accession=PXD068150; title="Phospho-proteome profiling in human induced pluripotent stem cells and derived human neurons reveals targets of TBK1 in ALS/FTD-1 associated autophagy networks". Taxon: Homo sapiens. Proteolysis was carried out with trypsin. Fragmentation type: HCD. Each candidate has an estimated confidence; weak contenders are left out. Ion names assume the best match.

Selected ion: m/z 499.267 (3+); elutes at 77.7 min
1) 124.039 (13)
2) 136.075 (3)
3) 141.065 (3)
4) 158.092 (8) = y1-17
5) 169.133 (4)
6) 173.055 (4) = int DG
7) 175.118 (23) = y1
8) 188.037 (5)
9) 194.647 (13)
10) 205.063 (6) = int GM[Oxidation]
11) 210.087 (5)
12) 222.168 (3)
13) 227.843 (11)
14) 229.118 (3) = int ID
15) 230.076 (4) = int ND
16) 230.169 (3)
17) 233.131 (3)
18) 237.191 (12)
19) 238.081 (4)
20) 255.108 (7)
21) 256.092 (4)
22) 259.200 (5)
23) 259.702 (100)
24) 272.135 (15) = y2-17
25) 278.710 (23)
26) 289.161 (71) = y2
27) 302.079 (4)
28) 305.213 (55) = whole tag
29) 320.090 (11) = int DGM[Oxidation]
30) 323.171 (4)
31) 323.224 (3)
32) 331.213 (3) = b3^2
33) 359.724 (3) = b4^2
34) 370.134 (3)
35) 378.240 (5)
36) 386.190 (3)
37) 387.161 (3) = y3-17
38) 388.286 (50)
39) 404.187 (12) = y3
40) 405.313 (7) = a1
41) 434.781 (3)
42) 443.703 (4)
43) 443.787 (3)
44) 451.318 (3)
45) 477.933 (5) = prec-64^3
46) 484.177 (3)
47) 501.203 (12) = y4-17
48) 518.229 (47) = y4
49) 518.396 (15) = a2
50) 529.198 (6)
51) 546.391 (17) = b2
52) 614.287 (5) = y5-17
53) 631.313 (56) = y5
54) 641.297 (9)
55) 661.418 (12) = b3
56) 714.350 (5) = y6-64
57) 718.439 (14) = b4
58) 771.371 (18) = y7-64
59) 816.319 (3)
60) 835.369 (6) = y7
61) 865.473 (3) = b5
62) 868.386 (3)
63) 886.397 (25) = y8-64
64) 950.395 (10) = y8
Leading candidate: K[TMTpro]IDGM[Oxidation]LNDNR 85%; alternatively [TMTpro]-KIDGM[Oxidation]LNDNR 10%
PTMs: a TMTpro tag on K1 and oxidation on M5
Chemical formula: C55[13C]7H107N17[15N]2O21S
Bond coverage: 8 of 9
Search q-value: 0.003
Protein: Glutamine and serine-rich protein 1 (QSER1, Q2KHR3)
Location: 1583-1592
Taxon: Homo sapiens
Order not fixed by the main ion series: K1-I2